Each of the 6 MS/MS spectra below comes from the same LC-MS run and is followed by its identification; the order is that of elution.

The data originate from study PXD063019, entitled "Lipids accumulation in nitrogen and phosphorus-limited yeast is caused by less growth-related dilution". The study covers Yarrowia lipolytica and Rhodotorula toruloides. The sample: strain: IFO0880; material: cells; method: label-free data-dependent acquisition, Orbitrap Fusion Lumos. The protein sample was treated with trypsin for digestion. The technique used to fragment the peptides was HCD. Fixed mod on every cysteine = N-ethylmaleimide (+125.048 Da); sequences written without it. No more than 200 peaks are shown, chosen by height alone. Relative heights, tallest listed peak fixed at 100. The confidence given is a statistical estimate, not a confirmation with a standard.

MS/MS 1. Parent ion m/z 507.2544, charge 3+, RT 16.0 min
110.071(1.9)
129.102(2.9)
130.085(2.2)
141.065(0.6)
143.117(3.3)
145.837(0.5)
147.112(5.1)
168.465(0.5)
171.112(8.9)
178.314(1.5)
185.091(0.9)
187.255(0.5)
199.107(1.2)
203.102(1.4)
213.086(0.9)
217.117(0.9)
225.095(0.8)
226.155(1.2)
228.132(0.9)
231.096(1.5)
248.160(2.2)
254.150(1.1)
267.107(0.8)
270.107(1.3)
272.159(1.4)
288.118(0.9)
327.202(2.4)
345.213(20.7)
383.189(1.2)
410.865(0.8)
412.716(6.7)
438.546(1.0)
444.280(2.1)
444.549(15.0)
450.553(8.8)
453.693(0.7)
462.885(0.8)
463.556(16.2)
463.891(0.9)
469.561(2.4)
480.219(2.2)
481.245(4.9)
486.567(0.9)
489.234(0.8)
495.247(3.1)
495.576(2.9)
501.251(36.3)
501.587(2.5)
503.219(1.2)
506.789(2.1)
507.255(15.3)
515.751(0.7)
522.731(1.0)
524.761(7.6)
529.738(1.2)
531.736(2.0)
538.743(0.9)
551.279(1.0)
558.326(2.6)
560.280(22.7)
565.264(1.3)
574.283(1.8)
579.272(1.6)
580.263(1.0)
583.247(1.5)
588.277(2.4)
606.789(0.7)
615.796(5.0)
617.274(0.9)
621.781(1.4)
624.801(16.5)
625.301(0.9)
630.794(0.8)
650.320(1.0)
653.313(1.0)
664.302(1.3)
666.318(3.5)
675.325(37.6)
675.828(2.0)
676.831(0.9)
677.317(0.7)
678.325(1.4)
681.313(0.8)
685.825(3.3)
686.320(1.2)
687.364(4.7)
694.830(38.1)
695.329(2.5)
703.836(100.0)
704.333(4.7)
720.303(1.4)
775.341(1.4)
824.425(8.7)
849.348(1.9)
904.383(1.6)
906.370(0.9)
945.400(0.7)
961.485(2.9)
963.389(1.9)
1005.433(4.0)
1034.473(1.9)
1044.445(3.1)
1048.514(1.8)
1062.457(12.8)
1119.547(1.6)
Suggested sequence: LGTEASHHENVPTK (prob. 0.99)
Peak identities: 110.071 = Imm-H | 129.102 = y1-H2O | 130.085 = y1-NH3 | 143.117 = a2 | 147.112 = y1 | 171.112 = b2 | 199.107 = internal PT | 203.102 = internal TE-CO | 213.086 = internal TE-H2O | 231.096 = internal TE | 248.160 = y2 | 254.150 = b3-H2O | 267.107 = internal HE | 270.107 = internal GTE-H2O | 272.159 = b3 | 288.118 = internal GTE | 327.202 = y3-H2O | 345.213 = y3 | 383.189 = b4-H2O | 412.716 = y7++ | 444.280 = y4 | 450.553 = y12+++ | 469.561 = y13+++ | 480.219 = internal HENV | 481.245 = y8++ | 501.251 = parent-H2O+++ | 501.587 = parent-H2O+++ isotope | 507.255 = parent+++ | 515.751 = y9-H2O++ | 524.761 = y9++ | 529.738 = b10-H2O++ | 538.743 = b10++ | 551.279 = y10-H2O++ | 558.326 = y5 | 560.280 = y10++ | 579.272 = b11-H2O++ | 588.277 = b11++ | 615.796 = y11-H2O++ | 624.801 = y11++ | 625.301 = y11++ isotope | 666.318 = y12-H2O++ | 675.325 = y12++ | 675.828 = y12++ isotope | 678.325 = b7-H2O | 687.364 = y6 | 694.830 = y13-H2O++ | 695.329 = y13-H2O++ isotope | 703.836 = y13++ | 704.333 = y13++ isotope | 824.425 = y7 | 961.485 = y8 | 1048.514 = y9 | 1119.547 = y10

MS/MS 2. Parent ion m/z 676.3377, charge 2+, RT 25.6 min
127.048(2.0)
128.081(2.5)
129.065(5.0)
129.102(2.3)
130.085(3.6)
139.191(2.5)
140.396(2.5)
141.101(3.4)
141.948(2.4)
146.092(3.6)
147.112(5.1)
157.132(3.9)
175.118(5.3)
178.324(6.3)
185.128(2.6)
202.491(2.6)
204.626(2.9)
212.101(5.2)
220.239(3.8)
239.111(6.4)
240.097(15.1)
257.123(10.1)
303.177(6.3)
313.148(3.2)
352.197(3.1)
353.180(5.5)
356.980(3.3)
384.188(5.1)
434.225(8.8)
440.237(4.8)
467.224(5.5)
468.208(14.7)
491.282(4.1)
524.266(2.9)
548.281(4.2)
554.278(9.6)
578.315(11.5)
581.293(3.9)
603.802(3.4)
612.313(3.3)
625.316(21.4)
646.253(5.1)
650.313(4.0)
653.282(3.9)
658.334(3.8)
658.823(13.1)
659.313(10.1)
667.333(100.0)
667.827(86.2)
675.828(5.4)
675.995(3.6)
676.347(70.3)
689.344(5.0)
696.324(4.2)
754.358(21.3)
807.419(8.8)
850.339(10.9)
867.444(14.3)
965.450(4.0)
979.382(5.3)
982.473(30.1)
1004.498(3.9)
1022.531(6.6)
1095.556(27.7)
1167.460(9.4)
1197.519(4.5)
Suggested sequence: QQLDLEANHQR (prob. 0.99)
Peak identities: 175.118 = y1 | 239.111 = b2-H2O | 240.097 = b2-NH3 | 257.123 = b2 | 303.177 = y2 | 352.197 = b3-H2O | 353.180 = b3-NH3 | 434.225 = y7++ | 440.237 = y3 | 467.224 = b4-H2O | 468.208 = b4-NH3 | 548.281 = y9++ | 554.278 = y4 | 581.293 = b5-NH3 | 603.802 = y10-NH3++ | 612.313 = y10++ | 625.316 = y5 | 667.333 = parent-H2O++ | 667.827 = parent-NH3++ | 754.358 = y6 | 867.444 = y7 | 965.450 = y8-NH3 | 982.473 = y8 | 1095.556 = y9

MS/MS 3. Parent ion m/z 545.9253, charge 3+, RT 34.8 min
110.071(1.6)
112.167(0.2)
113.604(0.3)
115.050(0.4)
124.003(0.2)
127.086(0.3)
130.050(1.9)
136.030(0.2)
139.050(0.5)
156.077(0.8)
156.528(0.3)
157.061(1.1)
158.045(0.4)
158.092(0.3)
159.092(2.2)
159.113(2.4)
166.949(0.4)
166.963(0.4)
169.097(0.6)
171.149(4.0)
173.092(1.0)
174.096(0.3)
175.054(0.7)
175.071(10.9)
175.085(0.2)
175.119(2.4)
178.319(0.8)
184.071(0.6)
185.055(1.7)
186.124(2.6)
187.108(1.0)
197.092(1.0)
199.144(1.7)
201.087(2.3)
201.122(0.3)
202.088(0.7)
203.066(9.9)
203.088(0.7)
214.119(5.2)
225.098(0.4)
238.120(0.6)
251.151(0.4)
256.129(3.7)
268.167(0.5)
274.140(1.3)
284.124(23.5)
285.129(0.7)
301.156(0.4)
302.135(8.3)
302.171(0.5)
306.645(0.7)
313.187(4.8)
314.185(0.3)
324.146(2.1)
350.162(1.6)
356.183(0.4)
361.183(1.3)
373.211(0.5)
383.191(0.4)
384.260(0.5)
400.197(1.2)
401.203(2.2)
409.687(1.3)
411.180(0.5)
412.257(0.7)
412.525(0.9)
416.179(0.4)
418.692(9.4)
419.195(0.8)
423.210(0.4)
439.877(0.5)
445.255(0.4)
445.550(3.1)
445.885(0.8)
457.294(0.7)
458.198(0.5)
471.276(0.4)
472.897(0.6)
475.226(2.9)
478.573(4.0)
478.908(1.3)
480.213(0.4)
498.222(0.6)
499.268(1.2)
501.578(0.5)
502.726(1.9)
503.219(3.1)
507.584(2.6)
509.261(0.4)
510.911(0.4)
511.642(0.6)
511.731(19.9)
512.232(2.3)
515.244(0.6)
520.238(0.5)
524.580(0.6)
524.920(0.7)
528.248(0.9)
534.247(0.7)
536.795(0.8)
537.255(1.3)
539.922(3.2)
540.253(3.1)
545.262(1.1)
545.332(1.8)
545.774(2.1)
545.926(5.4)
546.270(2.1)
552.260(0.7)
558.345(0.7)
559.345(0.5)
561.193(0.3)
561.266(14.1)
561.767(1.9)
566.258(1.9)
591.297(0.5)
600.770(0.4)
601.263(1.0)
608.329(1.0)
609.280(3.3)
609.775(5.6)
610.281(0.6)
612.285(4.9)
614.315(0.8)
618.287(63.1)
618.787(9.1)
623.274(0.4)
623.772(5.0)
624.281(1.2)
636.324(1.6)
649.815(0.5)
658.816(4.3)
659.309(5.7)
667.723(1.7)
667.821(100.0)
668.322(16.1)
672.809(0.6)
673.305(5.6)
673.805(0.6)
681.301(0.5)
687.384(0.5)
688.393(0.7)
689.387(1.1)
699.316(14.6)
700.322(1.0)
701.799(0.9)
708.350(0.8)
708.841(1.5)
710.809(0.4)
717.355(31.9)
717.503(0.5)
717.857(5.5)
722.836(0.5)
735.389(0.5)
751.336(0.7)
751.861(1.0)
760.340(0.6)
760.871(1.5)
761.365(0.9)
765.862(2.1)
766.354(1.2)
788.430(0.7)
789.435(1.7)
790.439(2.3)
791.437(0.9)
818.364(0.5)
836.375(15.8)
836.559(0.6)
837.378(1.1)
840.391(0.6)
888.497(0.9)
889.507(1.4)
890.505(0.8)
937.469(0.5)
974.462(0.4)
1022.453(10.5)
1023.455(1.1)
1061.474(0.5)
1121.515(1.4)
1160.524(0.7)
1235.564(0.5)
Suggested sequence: DSVVNVWHSHNGER (prob. 0.99)
Peak identities: 110.071 = Imm-H | 158.092 = y1-NH3 | 159.092 = Imm-W | 159.113 = internal SV-CO | 169.097 = internal SV-H2O | 171.149 = internal VV-CO | 175.071 = a2 | 175.119 = y1 | 185.055 = b2-H2O | 186.124 = internal VN-CO | 187.108 = internal SV | 199.144 = internal VV | 203.066 = b2 | 214.119 = internal VN | 225.098 = internal HS | 238.120 = y4++ | 274.140 = a3 | 284.124 = b3-H2O | 285.129 = b3-H2O isotope | 302.135 = b3 | 306.645 = y5++ | 313.187 = internal VVN | 324.146 = internal WH | 350.162 = y6++ | 361.183 = y3 | 373.211 = a4 | 383.191 = b4-H2O | 400.197 = internal NVW | 401.203 = b4 | 409.687 = y7-H2O++ | 411.180 = internal WHS | 412.257 = internal VVNV | 418.692 = y7++ | 419.195 = y7++ isotope | 445.550 = y11+++ | 445.885 = y11+++ isotope | 458.198 = y4-NH3 | 475.226 = y4 | 478.573 = y12+++ | 478.908 = y12+++ isotope | 498.222 = b5-NH3 | 499.268 = internal VNVW | 502.726 = y8-H2O++ | 503.219 = y8-NH3++ | 507.584 = y13+++ | 511.731 = y8++ | 512.232 = y8++ isotope | 515.244 = b5 | 537.255 = internal NVWH | 539.922 = parent-H2O+++ | 540.253 = parent-H2O+++ isotope | 545.926 = parent+++ | 552.260 = y9-H2O++ | 561.266 = y9++ | 561.767 = y9++ isotope | 609.280 = y10-H2O++ | 609.775 = y10-NH3++ | 610.281 = y10-NH3++ isotope | 612.285 = y5 | 614.315 = b6 | 618.287 = y10++ | 618.787 = y10++ isotope | 658.816 = y11-H2O++ | 659.309 = y11-NH3++ | 667.821 = y11++ | 668.322 = y11++ isotope | 681.301 = y6-H2O | 699.316 = y6 | 700.322 = y6 isotope | 708.350 = y12-H2O++ | 708.841 = y12-NH3++ | 717.355 = y12++ | 717.857 = y12++ isotope | 751.861 = y13-H2O++ | 760.871 = y13++ | 818.364 = y7-H2O | 836.375 = y7 | 837.378 = y7 isotope | 1022.453 = y8 | 1023.455 = y8 isotope | 1121.515 = y9 | 1235.564 = y10

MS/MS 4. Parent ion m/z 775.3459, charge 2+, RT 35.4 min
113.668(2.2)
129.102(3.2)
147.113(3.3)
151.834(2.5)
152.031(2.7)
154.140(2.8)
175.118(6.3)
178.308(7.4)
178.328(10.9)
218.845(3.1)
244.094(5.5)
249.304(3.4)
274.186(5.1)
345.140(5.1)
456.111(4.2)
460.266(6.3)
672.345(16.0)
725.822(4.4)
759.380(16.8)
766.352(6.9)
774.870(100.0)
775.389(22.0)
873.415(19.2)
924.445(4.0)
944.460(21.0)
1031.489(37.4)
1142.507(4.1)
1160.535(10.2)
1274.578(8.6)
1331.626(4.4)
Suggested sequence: SSTNESANSPDWVR (prob. 0.99)
Peak identities: 175.118 = y1 | 244.094 = internal NE | 274.186 = y2 | 345.140 = internal TNE | 460.266 = y3 | 672.345 = y5 | 759.380 = y6 | 766.352 = parent-H2O++ | 873.415 = y7 | 944.460 = y8 | 1031.489 = y9 | 1142.507 = y10-H2O | 1160.535 = y10 | 1274.578 = y11

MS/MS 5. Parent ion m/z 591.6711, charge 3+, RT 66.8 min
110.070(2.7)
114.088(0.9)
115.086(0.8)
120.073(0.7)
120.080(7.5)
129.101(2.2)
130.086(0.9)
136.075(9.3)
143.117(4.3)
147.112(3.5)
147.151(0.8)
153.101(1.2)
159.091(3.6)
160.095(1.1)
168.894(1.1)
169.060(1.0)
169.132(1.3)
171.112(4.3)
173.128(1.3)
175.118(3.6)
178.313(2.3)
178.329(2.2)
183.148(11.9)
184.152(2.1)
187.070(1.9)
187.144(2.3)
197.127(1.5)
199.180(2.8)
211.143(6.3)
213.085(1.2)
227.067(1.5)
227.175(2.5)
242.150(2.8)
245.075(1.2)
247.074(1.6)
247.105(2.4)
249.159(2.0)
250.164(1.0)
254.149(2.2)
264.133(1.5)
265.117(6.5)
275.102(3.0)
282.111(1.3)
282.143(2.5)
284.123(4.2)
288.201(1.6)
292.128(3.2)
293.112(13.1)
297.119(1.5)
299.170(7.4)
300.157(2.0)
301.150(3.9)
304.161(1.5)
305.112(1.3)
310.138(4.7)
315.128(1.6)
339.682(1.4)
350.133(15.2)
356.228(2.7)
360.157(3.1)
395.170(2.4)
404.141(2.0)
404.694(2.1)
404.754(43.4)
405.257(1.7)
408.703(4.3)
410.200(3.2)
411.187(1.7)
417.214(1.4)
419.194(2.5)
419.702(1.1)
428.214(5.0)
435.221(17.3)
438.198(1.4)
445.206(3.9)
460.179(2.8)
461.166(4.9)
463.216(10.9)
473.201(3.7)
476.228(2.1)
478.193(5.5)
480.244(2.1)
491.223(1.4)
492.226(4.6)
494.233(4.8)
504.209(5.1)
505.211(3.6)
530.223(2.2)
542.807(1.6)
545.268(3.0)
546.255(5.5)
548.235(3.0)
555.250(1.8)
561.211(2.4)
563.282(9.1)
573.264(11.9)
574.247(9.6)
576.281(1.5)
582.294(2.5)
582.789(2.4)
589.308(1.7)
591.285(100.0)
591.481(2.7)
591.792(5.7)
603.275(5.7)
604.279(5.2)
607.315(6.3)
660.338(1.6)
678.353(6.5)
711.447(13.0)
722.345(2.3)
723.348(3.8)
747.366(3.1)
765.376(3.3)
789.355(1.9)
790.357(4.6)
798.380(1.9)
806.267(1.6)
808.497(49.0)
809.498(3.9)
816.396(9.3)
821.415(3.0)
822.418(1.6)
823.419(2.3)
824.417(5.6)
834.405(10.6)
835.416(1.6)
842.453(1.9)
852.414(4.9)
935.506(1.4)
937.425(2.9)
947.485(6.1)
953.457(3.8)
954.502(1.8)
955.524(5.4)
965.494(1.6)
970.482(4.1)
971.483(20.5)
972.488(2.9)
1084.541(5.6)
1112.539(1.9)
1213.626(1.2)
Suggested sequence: EHQVLASSLPPNILVR (prob. 0.99)
Peak identities: 110.070 = Imm-H | 175.118 = y1 | 304.161 = b5++ | 339.682 = b6++ | 356.228 = y6++ | 395.170 = b3 | 404.754 = y7++ | 405.257 = y7++ isotope | 476.228 = b4-H2O | 494.233 = b4 | 589.308 = b5-H2O | 607.315 = b5 | 660.338 = b6-H2O | 678.353 = b6 | 711.447 = y6 | 747.366 = b7-H2O | 765.376 = b7 | 808.497 = y7 | 809.498 = y7 isotope | 824.417 = a8 | 834.405 = b8-H2O | 852.414 = b8 | 947.485 = b9-H2O | 965.494 = b9

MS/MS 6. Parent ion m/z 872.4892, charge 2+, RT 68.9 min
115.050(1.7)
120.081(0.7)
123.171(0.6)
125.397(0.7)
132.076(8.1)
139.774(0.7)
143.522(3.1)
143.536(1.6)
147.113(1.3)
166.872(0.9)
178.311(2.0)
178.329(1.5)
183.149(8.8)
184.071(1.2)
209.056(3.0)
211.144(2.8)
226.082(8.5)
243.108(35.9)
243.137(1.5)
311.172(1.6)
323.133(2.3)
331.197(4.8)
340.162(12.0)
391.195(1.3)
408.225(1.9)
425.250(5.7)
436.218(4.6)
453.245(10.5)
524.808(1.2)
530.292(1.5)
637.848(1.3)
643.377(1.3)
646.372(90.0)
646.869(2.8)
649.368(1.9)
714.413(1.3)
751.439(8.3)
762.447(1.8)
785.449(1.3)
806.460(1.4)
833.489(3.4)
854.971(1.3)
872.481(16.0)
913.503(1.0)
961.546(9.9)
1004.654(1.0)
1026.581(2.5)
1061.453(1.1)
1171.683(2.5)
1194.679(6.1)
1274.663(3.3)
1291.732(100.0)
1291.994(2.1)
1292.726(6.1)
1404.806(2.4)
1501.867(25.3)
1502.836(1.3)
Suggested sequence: NQPIPPALQAALAQPSK (prob. 0.99)
Peak identities: 147.113 = y1 | 183.149 = internal PI-CO | 211.144 = internal PI | 226.082 = b2-NH3 | 243.108 = b2 | 323.133 = b3-NH3 | 331.197 = y3 | 340.162 = b3 | 425.250 = a4 | 436.218 = b4-NH3 | 453.245 = b4 | 530.292 = y5 | 643.377 = y6 | 646.372 = y13++ | 646.869 = y13++ isotope | 714.413 = y7 | 751.439 = y15++ | 785.449 = y8 | 806.460 = y16-H2O++ | 913.503 = y9 | 1026.581 = y10 | 1194.679 = y12 | 1291.732 = y13 | 1292.726 = y13 isotope | 1404.806 = y14 | 1501.867 = y15